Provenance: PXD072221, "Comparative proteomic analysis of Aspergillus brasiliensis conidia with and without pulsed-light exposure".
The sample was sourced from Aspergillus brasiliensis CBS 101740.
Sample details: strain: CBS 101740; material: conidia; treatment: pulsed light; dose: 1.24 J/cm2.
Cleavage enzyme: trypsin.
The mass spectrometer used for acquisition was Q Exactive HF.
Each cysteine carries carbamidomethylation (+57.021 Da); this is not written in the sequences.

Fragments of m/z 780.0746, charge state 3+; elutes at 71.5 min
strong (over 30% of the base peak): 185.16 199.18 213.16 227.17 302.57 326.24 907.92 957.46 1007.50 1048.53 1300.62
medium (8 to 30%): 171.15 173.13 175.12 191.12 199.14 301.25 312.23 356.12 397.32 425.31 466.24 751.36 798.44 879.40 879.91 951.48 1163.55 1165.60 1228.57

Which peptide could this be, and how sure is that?
LLVVVGPCSIHDPATALEYAGR (probable)

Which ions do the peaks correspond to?
  1048.53 y10
  227.17 b2
  957.46 y18^2
  1300.62 y12
  185.16 LV-28 internal
  907.92 y17^2
  326.24 b3
  199.18 a2
  213.16 LV internal
  1163.55 y11
  175.12 y1
  199.14 VV internal
  879.40 y16^2
  951.48 y9
  425.31 b4
  397.32 a4
  171.15 VV-28 internal
  466.24 y4
  312.23 LVV internal

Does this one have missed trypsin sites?
No, none.

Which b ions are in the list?
b2, b3 and b4.

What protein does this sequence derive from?
Phospho-2-dehydro-3-deoxyheptonate aldolase (ASPBRDRAFT_137439, A0A1L9U532), residues 59 to 80.